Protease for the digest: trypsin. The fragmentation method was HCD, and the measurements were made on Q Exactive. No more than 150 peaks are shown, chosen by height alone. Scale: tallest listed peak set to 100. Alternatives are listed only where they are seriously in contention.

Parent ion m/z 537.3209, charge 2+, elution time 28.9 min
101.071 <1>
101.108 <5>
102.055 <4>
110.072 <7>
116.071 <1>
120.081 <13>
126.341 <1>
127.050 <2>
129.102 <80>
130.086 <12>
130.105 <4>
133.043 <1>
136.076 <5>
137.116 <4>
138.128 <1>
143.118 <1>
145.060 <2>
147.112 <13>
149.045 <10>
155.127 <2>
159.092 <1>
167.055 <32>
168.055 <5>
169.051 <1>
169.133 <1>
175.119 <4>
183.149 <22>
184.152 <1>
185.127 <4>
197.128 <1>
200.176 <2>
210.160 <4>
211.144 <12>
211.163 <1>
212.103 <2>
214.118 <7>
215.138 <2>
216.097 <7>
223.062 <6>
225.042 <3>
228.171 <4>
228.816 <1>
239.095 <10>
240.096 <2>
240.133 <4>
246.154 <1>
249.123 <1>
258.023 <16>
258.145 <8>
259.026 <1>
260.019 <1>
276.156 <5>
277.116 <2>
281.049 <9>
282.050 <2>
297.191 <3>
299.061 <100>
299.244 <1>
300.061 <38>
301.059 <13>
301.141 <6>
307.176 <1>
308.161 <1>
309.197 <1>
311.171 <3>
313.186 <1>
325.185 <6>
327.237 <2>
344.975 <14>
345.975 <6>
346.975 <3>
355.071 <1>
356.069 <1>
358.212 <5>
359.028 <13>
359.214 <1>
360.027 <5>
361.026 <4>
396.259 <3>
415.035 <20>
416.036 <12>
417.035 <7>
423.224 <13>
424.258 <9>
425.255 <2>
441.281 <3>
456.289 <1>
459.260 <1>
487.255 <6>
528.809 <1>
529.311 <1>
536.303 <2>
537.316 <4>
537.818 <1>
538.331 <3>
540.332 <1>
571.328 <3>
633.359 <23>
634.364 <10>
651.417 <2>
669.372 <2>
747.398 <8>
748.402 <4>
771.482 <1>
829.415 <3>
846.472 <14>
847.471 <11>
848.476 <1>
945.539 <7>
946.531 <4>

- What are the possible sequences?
  #1 KVVNPLFEK	99%

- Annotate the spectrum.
  101.108 (a1) | 102.055 (imm E) | 120.081 (imm F) | 129.102 (y1-H2O) | 130.086 (y1-NH3) | 130.105 (y1-H2O isotope) | 147.112 (y1) | 200.176 (a2) | 210.160 (b2-H2O) | 211.144 (b2-NH3) | 211.163 (b2-H2O isotope) | 228.171 (b2) | 258.145 (y2-H2O) | 276.156 (y2) | 299.244 (a3) | 311.171 (internal VNP) | 313.186 (internal VVN) | 325.185 (internal NPL) | 327.237 (b3) | 358.212 (internal PLF) | 359.214 (internal PLF isotope) | 423.224 (y3) | 424.258 (b4-NH3) | 441.281 (b4) | 487.255 (internal PLFE) | 528.809 (precursor-NH3 2+) | 529.311 (precursor-NH3 2+ isotope) | 633.359 (y5) | 634.364 (y5 isotope) | 651.417 (b6) | 747.398 (y6) | 748.402 (y6 isotope) | 846.472 (y7) | 847.471 (y7 isotope) | 848.476 (y7 2nd isotope) | 945.539 (y8)

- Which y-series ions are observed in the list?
  y1, y2, y3, y5, y6, y7 and y8.

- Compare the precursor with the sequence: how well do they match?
  The calculated m/z comes out at 537.3213, for an error of -0.8 ppm.

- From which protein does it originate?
  Large ribosomal subunit protein eL8 (RPL7A, P62424), residues 26 to 34.

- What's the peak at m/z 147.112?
  Ion y1 is the peak at m/z 147.112: the last residue (K), charge 1+.